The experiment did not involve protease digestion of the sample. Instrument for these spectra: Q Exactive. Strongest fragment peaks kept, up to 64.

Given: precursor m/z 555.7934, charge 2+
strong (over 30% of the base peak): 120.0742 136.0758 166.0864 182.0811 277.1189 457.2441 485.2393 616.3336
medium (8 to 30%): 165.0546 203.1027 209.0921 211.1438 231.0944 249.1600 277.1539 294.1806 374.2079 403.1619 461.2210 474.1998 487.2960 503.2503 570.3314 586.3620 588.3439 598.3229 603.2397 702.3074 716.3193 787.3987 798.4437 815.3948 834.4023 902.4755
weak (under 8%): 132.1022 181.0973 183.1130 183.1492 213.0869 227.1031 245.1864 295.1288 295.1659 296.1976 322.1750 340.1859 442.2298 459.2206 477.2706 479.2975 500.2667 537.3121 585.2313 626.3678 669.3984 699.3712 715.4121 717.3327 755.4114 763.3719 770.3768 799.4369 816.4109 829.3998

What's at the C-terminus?
Phenylalanine, F.

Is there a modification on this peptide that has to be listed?
No.

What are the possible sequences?
EPIYIVTEF (0.99)

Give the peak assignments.
Imm-Y 136.0758, y1 166.0864, b2-H2O 209.0921, b2 227.1031, y2-H2O 277.1189, y2 295.1288, b3-H2O 322.1750, b3 340.1859, int PIY 374.2079, int YIVT 477.2706, b4-H2O 485.2393, b4 503.2503, int PIYIV 586.3620, a5 588.3439, b5-H2O 598.3229, b5 616.3336, b7-H2O 798.4437

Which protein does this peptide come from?
Tyrosine-protein kinase Yes (YES1, P07947), residues 342 to 350; it is shared, with other genes numbering 1.

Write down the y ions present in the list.
y1 and y2.